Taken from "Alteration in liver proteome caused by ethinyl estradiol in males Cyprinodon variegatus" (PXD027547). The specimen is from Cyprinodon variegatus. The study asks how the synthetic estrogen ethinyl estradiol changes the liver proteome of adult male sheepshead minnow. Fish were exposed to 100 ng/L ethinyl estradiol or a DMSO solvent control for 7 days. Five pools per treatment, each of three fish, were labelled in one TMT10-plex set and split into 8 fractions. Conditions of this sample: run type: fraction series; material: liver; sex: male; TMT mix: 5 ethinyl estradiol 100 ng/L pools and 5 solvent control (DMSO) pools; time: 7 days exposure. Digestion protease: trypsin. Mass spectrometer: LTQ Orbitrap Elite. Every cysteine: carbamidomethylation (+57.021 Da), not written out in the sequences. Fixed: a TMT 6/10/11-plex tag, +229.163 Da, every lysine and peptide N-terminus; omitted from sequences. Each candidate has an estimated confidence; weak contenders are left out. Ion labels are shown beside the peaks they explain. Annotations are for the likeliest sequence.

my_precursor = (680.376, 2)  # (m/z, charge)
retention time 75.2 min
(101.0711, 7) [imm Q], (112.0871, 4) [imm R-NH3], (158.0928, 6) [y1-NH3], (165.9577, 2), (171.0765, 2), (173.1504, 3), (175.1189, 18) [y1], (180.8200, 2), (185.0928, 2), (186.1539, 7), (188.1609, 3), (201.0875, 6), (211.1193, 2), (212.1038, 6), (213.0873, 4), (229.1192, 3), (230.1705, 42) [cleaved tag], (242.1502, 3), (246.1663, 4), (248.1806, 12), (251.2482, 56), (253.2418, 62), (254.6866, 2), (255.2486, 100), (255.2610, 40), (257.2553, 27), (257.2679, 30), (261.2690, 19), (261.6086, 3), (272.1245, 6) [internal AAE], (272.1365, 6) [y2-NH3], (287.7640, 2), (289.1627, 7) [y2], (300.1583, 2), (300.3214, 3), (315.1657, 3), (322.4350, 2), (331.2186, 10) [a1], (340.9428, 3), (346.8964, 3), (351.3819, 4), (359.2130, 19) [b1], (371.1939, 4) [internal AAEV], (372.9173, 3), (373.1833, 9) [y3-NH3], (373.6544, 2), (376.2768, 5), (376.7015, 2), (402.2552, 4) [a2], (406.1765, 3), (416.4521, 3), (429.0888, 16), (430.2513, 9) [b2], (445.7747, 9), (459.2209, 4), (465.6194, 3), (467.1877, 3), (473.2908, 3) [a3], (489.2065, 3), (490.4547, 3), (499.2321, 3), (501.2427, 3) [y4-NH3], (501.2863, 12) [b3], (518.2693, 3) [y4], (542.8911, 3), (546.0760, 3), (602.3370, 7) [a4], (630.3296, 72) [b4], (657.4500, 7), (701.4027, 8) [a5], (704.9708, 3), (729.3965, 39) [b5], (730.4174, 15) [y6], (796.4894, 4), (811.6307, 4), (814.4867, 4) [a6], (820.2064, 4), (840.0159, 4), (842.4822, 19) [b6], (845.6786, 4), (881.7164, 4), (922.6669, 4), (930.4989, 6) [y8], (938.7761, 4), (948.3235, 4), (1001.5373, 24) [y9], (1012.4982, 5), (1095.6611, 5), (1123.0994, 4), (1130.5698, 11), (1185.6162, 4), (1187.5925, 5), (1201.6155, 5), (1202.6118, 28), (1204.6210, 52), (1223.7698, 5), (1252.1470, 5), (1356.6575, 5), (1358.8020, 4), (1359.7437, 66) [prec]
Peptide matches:
  EAAEVLQTNR | very high
Mods: only the fixed ones
Theoretical neutral mass: 1358.7357 Da
Precursor neutral mass: 1358.737 Da
Order taken from the database: Q7-T8